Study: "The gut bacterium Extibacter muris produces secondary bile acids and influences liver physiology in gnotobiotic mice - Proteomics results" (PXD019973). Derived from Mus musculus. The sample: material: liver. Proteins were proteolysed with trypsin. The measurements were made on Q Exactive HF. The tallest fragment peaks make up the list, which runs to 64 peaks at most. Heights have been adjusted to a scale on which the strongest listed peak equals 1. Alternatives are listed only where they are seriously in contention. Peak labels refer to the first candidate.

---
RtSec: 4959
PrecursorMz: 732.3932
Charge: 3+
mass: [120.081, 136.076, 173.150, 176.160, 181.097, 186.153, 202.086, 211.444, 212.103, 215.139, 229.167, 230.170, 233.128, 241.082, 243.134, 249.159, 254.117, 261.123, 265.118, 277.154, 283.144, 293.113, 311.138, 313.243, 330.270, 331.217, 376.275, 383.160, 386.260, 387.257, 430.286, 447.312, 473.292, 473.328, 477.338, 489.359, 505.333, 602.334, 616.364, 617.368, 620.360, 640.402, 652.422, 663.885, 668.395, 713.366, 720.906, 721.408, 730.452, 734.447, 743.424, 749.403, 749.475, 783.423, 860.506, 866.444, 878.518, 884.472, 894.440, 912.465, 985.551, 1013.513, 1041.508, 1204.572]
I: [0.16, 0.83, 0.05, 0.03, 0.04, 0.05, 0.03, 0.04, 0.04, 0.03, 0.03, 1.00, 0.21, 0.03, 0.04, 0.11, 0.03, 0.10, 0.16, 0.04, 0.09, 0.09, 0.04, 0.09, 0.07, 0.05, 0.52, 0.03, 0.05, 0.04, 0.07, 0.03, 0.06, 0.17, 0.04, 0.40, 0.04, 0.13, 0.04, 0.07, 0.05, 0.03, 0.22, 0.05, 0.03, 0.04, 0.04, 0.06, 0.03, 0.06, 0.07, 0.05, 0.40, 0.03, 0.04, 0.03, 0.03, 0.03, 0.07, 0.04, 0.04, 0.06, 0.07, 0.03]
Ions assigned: y1 +K[+229.1629] (376.275), y2 +L (489.359), y3 +Y (652.422), y4 +P (749.475), y5 +E (878.518), b2 +YE (293.113), b5 +EDK[+229.1629] (894.440), b6 +F (1041.508), b7 +Y (1204.572), y5-18 (860.506), a2 (265.118), a5 (866.444), a6 (1013.513), int LE-28 (215.139), int PY-28 (233.128), int LE (243.134), int YL-28 (249.159), int PY (261.123), int YL (277.154), int FY-28 (283.144), int FY (311.138), int DK[+229.1629] (473.292), int K[+229.1629]F-28 (477.338), int K[+229.1629]F (505.333), int EDK[+229.1629] (602.334), int DK[+229.1629]F (620.360), int K[+229.1629]FY (668.395), int EDK[+229.1629]F (749.403), int DK[+229.1629]FY (783.423), imm. F (120.081), imm. Y (136.076), tag ion (230.170)
Best hit: YEEDK[+229.1629]FYLEPYLK[+229.1629]
Assignment confidence: 99%
Elemental formula: C100[13C]8H157N17[15N]2O29; Monoisotopic mass: 2194.1604 Da; Error: -1.2 ppm; Matched intensity: 77%; Bonds covered: 9 of 12; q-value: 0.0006; Species: Mus musculus; Stretches of unproven order: Y1-E2, E3-K5